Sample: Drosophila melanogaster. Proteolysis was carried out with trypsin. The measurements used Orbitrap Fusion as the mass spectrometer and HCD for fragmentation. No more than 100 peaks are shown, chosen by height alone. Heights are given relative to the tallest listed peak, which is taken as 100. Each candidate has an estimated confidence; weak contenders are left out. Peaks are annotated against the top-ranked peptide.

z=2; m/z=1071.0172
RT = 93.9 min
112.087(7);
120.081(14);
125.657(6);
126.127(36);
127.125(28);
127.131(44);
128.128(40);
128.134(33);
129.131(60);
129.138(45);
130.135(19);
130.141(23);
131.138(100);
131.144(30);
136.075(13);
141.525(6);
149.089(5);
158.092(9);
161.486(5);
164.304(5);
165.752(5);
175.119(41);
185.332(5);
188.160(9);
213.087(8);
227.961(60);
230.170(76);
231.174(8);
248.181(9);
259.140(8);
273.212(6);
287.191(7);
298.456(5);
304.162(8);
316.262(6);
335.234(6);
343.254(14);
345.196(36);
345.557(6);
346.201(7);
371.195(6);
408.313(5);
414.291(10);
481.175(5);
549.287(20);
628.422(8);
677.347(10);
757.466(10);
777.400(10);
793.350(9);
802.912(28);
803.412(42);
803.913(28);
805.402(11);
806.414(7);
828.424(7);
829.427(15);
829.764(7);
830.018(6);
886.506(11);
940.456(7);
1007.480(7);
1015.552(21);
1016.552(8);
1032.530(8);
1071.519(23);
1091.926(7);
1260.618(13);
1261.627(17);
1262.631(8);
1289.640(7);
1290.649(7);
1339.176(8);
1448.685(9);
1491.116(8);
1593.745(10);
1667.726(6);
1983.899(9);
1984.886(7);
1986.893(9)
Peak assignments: {"175.119": "y1+ +R", "304.162": "y2+ +E", "793.350": "y7+", "287.191": "b1+ +(+229.16)-G", "549.287": "b3+ +FD", "677.347": "b4+ +Q", "805.402": "b5+ +Q", "1007.480": "b7+ +MA", "158.092": "y1-NH3+", "112.087": "R-NH3 immonium", "120.081": "F immonium", "230.170": "cleaved tag", "126.127": "reporter", "127.125": "reporter", "127.131": "reporter", "128.128": "reporter", "128.134": "reporter", "129.131": "reporter", "129.138": "reporter", "130.135": "reporter", "130.141": "reporter", "131.138": "reporter", "131.144": "reporter", "231.174": "cleaved tag 13C"}
Best hit: (+229.16)-GFDQQMAELVAASMEER (99%)
Mods: a TMT 6/10/11-plex tag on the N-terminus; Formula: C87[13C]4H146N23[15N]O31S2; Monoisotopic mass: 2140.0132 Da; Bond coverage: 8 of 16; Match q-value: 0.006; Measured neutral mass: 2140.020 Da; Stretches of unproven order: F2-D3, M6-A7, E8-V10, A11-E15